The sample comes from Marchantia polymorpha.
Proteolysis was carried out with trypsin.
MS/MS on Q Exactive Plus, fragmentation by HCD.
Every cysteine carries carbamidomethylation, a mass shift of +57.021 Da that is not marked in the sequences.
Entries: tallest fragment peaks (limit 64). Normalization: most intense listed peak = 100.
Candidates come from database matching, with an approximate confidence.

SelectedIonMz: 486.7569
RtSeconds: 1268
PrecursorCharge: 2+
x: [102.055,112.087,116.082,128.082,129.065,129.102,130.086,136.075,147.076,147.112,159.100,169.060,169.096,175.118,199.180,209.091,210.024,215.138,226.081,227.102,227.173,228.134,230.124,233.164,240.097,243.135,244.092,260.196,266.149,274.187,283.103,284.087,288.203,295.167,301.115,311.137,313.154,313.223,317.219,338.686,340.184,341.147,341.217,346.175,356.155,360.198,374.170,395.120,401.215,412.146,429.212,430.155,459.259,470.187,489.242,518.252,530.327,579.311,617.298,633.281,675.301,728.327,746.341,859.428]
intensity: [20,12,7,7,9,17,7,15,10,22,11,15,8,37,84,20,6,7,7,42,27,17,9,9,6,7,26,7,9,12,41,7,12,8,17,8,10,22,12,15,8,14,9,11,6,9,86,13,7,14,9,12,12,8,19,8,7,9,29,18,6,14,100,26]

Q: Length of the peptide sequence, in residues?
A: 8 residues long.

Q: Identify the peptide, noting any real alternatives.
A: LLEQENAR (confidence 0.99)

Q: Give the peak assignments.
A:
| m/z | ion |
|---|---|
| 102.06 | imm(E) |
| 112.09 | imm(R-NH3) |
| 175.12 | y1 |
| 199.18 | a2 |
| 227.17 | b2 |
| 360.20 | y3 |
| 489.24 | y4 |
| 617.30 | y5 |
| 728.33 | y6-H2O |
| 746.34 | y6 |
| 859.43 | y7 |

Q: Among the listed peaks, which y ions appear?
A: y1, y3, y4, y5, y6 and y7.